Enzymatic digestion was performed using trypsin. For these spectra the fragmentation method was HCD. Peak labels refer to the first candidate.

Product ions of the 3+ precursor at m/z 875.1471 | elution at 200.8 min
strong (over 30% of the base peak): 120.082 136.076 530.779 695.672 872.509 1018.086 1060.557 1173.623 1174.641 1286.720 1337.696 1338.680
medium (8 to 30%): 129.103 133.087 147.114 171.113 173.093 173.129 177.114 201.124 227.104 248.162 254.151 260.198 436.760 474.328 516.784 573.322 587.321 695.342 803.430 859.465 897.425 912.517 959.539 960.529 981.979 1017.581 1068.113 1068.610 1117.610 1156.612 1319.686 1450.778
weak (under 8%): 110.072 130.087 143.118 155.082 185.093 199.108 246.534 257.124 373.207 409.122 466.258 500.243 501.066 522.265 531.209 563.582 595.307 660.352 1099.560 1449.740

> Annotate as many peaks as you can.
129.103: y1-H2O+, 130.087: y1-NH3+, 136.076: Imm-Y, 147.114: y1+, 155.082: b2-H2O+, 171.113: PT-CO internal, 173.093: b2+, 173.129: TV-CO internal, 185.093: SP internal, 199.108: PT internal, 201.124: TV internal, 254.151: b3-H2O+, 260.198: y2+, 373.207: b4+, 436.760: y8++, 466.258: b9++, 474.328: y4+, 522.265: b10-NH3++, 530.779: b10++, 587.321: b11++, 660.352: y13-H2O++, 872.509: y8+, 959.539: y9+, 960.529: y18++, 1060.557: b10+, 1117.610: y11+, 1156.612: b11-NH3+, 1173.623: b11+, 1174.641: y12+, 1286.720: b12+, 1319.686: y13-H2O+, 1337.696: y13+, 1450.778: y14+

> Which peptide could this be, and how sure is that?
ATVTAM[Oxidation]IARELLYGGTSPTAETILK
Assignment confidence: 0.99

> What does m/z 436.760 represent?
That's y8++ at m/z 436.760, in other words the last 8 residues (PTAETILK), charge 2+.

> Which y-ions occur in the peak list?
y1, y2, y4, y8, y9, y11, y12, y13, y14 and y18.